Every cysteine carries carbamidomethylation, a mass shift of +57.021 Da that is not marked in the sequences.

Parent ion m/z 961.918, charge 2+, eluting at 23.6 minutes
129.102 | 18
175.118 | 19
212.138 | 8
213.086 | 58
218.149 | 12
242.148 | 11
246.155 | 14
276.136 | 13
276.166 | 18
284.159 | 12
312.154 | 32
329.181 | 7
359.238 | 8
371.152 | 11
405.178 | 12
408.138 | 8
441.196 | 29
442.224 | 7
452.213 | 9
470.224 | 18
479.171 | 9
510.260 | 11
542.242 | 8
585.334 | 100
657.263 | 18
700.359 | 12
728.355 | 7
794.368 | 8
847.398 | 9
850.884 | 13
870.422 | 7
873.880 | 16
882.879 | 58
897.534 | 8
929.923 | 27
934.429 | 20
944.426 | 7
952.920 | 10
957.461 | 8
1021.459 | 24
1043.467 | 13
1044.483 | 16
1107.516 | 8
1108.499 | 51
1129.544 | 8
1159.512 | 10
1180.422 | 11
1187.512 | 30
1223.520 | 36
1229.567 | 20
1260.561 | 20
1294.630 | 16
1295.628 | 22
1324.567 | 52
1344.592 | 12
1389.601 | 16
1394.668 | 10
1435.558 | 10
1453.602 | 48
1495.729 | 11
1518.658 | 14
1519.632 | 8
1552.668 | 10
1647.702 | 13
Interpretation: ASPDVETDSSSM[Oxidation]DPELAR - 99%
Modifications: oxidation on M12
Formula: C76H123N21O35S
Intensity explained: 62%
Protein: Hepatocyte growth factor-regulated tyrosine kinase substrate (HGS, A0A2B4S311)
Residues: 326-343
Order not shown by the fragments: A1-S2, P3-D4
Assignments: {"y(1)": 175.118, "internal PD": 213.086, "y(2)": 246.155, "internal PDV": 312.154, "y(3)": 359.238, "b(4)": 371.152, "internal PDVE": 441.196, "b(5)-H2O": 452.213, "b(5)": 470.224, "internal PDVET": 542.242, "y(5)": 585.334, "y(6)": 700.359, "y(7)": 847.398, "y(16)-CH4SO^2": 850.884, "y(16)-H2O^2": 873.880, "y(16)^2": 882.879, "y(8)": 934.429, "prec-H2O^2": 952.920, "y(9)-CH4SO": 957.461, "y(9)": 1021.459, "y(10)": 1108.499, "y(11)-CH4SO": 1159.512, "y(11)": 1223.520, "y(12)-CH4SO": 1260.561, "y(12)": 1324.567, "y(13)-CH4SO": 1389.601, "b(14)": 1435.558, "y(13)": 1453.602, "y(14)": 1552.668}

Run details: Cleavage enzyme: trypsin. Ions fragmented via HCD.